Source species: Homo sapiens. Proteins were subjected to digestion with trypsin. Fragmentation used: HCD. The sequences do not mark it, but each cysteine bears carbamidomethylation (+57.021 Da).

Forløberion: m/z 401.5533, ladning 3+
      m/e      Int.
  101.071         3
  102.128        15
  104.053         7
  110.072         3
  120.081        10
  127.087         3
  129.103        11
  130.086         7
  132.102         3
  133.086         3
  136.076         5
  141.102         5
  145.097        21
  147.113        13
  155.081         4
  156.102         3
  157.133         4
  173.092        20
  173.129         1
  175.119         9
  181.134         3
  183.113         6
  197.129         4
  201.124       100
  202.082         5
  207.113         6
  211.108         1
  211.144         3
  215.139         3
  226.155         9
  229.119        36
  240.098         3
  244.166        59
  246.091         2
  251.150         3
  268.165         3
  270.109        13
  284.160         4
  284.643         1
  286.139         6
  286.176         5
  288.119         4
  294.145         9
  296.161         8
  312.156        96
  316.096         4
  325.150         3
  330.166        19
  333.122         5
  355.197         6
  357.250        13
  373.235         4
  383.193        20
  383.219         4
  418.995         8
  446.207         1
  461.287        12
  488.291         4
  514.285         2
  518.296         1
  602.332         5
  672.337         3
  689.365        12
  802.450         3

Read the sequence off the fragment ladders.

In neutral form, the 3+ precursor at m/z 401.5533 has a mass of 1201.638 Da.

The y ions, taken from the C-terminus, build up from water plus a proton (19.018):
y1 147.113: +128.095 = K
y2 244.166: +97.053 = P
y3 357.250: +113.084 = L/I
y4 488.291: +131.041 = M
y5 602.332: +114.041 = N
y6 689.365: +87.033 = S
y7 802.450: +113.085 = L/I
From the final y ion to the full peptide (MH+): 400.20 = a gap, not read here

b series, N-terminal end first, starting from the mass of a proton (1.007):
b2 229.119: +228.112 = possibly D + L/I, or E + V, or M + P
b3 330.166: +101.047 = T
b5 514.285: +184.119 = possibly A + L/I

b 330.166 plus y 802.450 differs from the neutral mass plus two protons by 71.04 = A

So far the sequence reads [228.112 Da]TALSNMLPK, with masses in place of the unread parts. Read L as L or I.

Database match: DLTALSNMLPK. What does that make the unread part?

- DL: calculated 228.111, observed 228.112
Its calculated mass is 1201.638 Da, and the precursor gives 1201.638.

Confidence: high
Peak annotations:
201.124: a2+
312.156: b3-H2O+
244.166: y2+
229.119: b2+
145.097: internal-TA-CO
173.092: internal-TA
383.193: b4-H2O+
330.166: b3+
357.250: y3+
147.113: y1+
689.365: y6+
129.103: y1-H2O+
226.155: y2-H2O+
130.086: y1-NH3+
104.053: M immonium
333.122: internal-SNM
202.082: internal-SN
602.332: y5+
286.176: internal-LTA
488.291: y4+
155.081: internal-TA-H2O
197.129: internal-LT-H2O
672.337: y6-NH3+
268.165: internal-LTA-H2O
215.139: internal-LT
211.144: internal-LP
802.450: y7+
514.285: b5+
246.091: internal-NM
446.207: internal-LSNM
211.108: b2-H2O+